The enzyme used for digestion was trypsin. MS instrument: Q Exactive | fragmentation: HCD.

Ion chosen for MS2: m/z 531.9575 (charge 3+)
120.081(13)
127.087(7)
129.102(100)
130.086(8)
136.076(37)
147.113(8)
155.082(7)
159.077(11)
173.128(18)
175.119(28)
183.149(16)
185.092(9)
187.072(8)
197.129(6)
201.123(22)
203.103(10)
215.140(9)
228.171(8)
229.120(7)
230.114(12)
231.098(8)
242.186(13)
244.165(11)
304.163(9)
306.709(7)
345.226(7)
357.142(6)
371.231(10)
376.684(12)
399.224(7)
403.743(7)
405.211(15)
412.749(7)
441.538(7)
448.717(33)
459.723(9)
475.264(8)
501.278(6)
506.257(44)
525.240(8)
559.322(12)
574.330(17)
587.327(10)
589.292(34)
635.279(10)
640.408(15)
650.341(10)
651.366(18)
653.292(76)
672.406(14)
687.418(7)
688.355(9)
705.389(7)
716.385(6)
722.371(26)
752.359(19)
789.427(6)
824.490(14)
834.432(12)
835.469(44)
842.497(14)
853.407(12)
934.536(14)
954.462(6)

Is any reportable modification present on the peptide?
Yes. Reportable: oxidation on M10.

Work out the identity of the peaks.
y1 +R 175.119 | y2 +E 304.163 | y3 +T 405.211 | y4 +T 506.257 | y5 +M(+15.99) 653.292 | y6 +V 752.359 | y6^2+ 376.684 | y7 +T 853.407 | y8 +T 954.462 | b2 +LK 242.186 | b3 +E 371.231 | b6 +IGV 640.408 | b8 +TT 842.497 | y5-CH4SO 589.292 | y5-H2O 635.279 | b8-H2O 824.490 | b8-H2O^2+ 412.749 | internal-EIGV 399.224

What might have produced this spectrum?
LKEIGVTTVM(+15.99)TTER 0.99

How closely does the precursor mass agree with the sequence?
Error in ppm: +4.0 (calculated m/z 531.9554).

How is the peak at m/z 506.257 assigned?
m/z 506.257 is due to y4, that is, the last 4 residues (TTER), charge 1+.

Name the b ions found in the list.
b2, b3, b6 and b8.

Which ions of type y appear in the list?
y1, y2, y3, y4, y5, y6, y7 and y8.